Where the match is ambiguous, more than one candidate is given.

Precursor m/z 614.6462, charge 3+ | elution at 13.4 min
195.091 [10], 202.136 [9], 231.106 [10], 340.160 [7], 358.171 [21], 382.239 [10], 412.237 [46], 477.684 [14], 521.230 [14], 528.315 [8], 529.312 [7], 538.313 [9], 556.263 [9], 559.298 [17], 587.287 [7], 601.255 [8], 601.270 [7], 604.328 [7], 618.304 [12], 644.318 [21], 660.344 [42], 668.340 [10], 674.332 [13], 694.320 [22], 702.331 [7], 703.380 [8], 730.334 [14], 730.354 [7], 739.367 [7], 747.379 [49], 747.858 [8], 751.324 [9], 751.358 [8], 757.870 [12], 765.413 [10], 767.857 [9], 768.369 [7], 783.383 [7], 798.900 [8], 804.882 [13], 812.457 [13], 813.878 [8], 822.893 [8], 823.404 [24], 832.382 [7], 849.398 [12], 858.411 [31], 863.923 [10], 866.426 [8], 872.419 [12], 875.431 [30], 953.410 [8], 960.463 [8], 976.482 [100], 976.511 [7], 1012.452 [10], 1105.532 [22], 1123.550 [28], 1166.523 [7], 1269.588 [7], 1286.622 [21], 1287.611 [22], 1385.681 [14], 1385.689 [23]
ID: VVEEVYFTQSTFHQK, high, 99%
Calculated monoisotopic mass: 1840.8996 Da
Error: +9.3 ppm
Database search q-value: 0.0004
Precursor neutral mass: 1840.917 Da
Identified fragments:
  412.237 y(3)
  559.298 y(4)
  660.344 y(5)
  730.354 y(6)-NH3
  747.379 y(6)
  757.870 y(12)++
  813.878 y(13)-NH3++
  858.411 y(7)-NH3
  866.426 b(7)
  875.431 y(7)
  976.482 y(8)
  1105.532 y(9)-H2O
  1123.550 y(9)
  1269.588 y(10)-NH3
  1286.622 y(10)
  1385.689 y(11)

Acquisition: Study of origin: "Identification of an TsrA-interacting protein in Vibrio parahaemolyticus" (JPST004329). Proteins were subjected to digestion with trypsin.